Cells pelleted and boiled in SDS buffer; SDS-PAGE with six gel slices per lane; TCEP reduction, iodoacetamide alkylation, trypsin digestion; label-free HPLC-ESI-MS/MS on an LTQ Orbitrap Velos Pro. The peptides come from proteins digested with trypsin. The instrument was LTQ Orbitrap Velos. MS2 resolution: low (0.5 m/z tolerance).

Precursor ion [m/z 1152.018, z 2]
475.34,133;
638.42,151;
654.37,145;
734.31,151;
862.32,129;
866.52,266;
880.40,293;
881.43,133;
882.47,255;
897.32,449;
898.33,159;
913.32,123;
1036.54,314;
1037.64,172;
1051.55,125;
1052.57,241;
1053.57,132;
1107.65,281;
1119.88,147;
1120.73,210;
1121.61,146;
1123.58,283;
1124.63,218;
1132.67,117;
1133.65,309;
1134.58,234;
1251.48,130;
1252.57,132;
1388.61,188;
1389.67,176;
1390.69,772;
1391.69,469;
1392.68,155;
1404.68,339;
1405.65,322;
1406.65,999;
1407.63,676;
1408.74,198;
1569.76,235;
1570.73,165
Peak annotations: none made
Possible sequences: unknown